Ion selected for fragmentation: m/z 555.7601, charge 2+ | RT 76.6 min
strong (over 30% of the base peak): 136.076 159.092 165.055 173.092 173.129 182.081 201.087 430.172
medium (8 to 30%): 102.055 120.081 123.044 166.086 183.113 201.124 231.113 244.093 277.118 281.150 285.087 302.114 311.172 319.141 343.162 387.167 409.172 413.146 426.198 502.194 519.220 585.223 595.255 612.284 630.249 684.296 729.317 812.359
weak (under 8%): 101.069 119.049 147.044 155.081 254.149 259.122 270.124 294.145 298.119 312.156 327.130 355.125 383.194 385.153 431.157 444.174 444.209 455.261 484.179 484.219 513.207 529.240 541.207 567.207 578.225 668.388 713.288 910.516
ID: AEWDQVTVY
Match probability: 0.99
Modified residues: none
Calculated mass: 1109.5029 Da
Mass error: +2.4 ppm
Intensity explained: 48%
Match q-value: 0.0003
Protein's organism: Homo sapiens
Order not shown by the fragments: A1-E2
Fragment ions:
182.081 → y1
136.076 → Imm-Y
430.172 → int. WDQ
159.092 → Imm-W
201.087 → b2
173.092 → a2
630.249 → b5
281.150 → y2
413.146 → int. EWD-18
502.194 → b4
102.055 → Imm-E
387.167 → b3
812.359 → b7-18
729.317 → b6
343.162 → int. DQV
529.240 → int. WDQV
484.179 → b4-18
431.157 → int. EWD
444.209 → int. DQVT

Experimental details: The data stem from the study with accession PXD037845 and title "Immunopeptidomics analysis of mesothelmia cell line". Species: Homo sapiens. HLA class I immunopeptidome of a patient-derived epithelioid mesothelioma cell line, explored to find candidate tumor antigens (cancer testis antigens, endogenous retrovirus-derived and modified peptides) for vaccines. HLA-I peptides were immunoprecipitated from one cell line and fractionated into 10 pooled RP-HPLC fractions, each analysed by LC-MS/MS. Was there a digestion step? No, the peptides were measured without protease treatment. The instrument in this experiment was Orbitrap Fusion.